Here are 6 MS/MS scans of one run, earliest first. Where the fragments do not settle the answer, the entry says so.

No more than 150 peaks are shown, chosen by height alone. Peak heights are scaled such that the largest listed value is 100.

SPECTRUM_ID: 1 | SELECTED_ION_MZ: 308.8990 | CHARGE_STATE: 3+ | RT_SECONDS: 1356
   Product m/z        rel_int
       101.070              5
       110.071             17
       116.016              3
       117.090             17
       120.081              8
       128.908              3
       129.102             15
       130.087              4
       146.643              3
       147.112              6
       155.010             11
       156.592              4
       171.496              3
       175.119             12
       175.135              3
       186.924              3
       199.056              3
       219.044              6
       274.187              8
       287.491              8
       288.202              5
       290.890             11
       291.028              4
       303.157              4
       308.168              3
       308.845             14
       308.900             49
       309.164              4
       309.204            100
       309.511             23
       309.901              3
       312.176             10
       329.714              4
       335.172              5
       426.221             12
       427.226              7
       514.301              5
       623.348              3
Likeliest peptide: not identified
Measured neutral mass: 923.675 Da

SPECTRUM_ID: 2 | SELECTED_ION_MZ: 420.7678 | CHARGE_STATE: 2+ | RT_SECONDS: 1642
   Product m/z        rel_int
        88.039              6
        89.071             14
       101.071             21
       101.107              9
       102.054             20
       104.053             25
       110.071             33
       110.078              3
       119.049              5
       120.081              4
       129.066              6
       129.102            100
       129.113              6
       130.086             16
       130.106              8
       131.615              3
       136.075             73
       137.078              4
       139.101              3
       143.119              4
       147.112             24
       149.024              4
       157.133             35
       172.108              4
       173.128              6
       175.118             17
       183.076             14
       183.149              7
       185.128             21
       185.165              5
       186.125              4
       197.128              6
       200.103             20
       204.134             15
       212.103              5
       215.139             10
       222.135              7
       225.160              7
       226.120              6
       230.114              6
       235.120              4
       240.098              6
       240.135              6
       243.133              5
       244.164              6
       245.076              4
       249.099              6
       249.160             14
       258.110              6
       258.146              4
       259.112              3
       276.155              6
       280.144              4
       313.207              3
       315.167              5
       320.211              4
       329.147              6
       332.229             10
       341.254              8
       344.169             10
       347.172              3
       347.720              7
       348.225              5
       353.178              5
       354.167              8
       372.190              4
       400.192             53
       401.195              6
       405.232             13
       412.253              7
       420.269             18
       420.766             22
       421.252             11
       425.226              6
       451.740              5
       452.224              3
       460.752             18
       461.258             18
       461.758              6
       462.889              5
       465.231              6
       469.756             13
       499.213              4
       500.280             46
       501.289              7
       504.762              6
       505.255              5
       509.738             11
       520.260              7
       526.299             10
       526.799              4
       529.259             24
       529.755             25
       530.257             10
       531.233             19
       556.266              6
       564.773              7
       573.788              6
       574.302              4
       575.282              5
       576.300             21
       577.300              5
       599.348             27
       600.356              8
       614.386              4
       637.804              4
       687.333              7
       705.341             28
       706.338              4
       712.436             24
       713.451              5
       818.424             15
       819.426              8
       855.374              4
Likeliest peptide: KLVPVER
Confidence: 0.55
Alternatives: other (confidence 0.45)
Measured neutral mass: 839.521 Da
Peaks accounted for:
101.107  a(1)
102.054  immonium E
129.113  immonium R
175.118  y(1)
225.160  b(2)-NH3
341.254  b(3)
412.253  p-NH3^2+
420.766  p^2+
500.280  y(4)
599.348  y(5)
600.356  y(5) isotope
712.436  y(6)
Further peaks fit a co-eluting peptide: LAQELEDEKGK, 3+, precursor 420.55. Ions: y(1) 147.112, b(2) 185.128, y(2) 204.134, y(3) 332.229, y(5) 576.300, y(6) 705.341, y(7) 818.424

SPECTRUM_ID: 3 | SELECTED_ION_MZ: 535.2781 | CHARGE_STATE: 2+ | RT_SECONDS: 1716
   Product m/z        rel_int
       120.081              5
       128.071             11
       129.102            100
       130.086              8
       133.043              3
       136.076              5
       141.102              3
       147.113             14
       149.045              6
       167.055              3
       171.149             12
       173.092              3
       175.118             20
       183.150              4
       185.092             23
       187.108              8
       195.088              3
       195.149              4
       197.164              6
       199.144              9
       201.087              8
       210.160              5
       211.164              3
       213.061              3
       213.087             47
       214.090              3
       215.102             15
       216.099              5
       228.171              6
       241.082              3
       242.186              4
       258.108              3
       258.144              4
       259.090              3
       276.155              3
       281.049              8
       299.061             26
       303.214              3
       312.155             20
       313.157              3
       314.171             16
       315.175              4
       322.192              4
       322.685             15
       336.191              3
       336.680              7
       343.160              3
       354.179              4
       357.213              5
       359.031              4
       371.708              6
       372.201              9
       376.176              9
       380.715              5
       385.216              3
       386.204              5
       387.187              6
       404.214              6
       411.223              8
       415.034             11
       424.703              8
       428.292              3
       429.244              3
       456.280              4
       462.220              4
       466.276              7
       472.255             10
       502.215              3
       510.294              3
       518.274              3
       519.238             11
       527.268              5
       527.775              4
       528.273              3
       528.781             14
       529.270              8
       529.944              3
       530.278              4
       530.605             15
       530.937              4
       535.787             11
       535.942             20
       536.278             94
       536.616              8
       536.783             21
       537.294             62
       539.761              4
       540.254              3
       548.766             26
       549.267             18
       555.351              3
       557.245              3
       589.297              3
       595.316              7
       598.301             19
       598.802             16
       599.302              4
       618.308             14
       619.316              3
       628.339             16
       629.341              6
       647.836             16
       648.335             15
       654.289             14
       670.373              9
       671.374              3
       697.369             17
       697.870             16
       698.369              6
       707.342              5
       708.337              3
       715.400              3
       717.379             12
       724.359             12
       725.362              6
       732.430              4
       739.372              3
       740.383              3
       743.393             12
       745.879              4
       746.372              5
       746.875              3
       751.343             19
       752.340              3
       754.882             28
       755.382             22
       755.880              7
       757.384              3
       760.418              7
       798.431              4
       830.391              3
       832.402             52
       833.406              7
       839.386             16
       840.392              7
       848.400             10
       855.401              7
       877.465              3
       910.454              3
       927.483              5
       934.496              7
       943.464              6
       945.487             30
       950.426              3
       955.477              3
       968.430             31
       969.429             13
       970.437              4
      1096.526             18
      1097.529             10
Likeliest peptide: no peptide assigned
Measured neutral mass: 1068.542 Da

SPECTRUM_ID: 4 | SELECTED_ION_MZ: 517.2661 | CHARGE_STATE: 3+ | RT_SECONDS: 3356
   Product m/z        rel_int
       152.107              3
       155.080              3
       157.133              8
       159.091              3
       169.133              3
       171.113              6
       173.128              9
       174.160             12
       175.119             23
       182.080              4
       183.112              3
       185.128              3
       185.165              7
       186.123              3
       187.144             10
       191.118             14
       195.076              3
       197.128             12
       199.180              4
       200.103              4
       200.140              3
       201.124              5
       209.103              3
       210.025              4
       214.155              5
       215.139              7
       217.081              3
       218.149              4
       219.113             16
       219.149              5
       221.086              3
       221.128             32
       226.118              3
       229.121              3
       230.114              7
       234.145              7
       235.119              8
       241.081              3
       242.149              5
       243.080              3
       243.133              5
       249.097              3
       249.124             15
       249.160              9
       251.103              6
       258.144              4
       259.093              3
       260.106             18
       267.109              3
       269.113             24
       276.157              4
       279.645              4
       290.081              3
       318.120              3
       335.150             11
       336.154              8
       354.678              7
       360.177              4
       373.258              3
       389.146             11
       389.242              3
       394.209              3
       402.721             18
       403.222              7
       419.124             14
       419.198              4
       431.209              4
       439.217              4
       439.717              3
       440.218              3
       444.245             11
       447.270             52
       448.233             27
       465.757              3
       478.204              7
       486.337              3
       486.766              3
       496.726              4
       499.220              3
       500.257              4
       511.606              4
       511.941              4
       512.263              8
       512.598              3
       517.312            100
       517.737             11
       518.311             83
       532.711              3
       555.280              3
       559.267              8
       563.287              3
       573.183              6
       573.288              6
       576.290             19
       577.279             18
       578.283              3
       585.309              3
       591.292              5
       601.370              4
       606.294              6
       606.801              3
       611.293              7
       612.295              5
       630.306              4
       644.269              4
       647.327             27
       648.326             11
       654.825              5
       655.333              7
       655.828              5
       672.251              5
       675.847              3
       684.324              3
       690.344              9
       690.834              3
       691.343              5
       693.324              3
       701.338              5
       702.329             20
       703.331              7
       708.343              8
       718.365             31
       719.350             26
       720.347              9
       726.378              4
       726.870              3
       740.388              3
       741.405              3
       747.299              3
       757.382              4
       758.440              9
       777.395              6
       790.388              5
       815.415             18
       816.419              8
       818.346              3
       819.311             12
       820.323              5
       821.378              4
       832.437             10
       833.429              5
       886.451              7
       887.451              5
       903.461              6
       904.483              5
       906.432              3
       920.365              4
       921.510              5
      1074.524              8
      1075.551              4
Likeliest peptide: unassigned
Measured neutral mass: 1548.776 Da

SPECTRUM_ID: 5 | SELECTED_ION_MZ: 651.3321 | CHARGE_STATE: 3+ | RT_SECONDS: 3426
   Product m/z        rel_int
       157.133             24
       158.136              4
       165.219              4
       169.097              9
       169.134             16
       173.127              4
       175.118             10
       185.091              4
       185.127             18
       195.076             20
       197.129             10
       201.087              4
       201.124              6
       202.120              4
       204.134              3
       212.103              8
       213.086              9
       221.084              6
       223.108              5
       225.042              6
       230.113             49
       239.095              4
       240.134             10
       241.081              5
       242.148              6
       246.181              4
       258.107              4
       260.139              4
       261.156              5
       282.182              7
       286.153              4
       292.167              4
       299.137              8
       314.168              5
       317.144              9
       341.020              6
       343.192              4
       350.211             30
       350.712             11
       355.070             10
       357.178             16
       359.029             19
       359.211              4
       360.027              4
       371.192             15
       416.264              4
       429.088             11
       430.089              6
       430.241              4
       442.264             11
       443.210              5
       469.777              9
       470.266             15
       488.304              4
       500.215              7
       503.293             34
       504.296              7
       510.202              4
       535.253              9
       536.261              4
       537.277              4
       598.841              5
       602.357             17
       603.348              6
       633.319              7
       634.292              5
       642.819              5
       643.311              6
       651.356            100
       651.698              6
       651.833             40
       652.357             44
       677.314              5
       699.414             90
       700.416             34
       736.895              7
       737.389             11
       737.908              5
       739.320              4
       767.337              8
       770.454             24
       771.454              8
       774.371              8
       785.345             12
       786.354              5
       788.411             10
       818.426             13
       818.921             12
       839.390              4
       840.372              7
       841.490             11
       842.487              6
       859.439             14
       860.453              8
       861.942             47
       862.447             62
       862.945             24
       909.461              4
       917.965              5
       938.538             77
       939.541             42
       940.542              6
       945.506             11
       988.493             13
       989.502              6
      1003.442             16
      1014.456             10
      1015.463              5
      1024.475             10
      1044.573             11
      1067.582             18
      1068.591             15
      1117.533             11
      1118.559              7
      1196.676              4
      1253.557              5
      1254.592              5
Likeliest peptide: unassigned
Measured neutral mass: 1950.974 Da

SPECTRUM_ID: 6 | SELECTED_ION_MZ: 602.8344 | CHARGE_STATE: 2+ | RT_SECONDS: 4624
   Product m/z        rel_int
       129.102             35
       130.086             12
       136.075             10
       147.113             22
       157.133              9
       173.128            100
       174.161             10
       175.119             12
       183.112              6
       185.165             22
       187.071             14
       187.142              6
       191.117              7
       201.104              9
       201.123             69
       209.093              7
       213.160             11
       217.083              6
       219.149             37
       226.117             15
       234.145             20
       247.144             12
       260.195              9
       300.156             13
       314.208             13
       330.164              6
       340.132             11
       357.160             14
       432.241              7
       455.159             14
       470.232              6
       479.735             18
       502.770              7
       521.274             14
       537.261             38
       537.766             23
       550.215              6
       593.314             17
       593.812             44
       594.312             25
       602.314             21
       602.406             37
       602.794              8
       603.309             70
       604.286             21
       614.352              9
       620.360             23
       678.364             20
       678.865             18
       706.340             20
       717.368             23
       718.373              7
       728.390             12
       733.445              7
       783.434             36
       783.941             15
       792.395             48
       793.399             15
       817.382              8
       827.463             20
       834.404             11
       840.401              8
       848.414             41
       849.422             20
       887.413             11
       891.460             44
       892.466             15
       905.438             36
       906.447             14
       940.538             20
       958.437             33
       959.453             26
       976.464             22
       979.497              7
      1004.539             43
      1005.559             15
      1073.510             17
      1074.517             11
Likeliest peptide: TVIVNM[+15.9949]VDVAK
Confidence: 0.65
Alternatives: other (confidence 0.35)
Measured neutral mass: 1203.654 Da
Peaks accounted for:
129.102  y(1)-H2O
130.086  y(1)-NH3
147.113  y(1)
173.128  a(2)
183.112  b(2)-H2O
201.123  b(2)
314.208  b(3)
432.241  y(4)
502.770  y(9)^2+
614.352  y(6)-CH4SO
728.390  y(7)-CH4SO
792.395  y(7)
793.399  y(7) isotope
827.463  y(8)-CH4SO
891.460  y(8)
892.466  y(8) isotope
1004.539  y(9)

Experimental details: Sample organism: Cricetulus griseus. The sample: strain: CHO-K1 (monoclonal antibody producing); material: cells; medium: SFM-II; treatment: 37 °C (no shift). Enzymatic digestion was performed using trypsin. Instrument: Orbitrap Eclipse; fragmentation: HCD.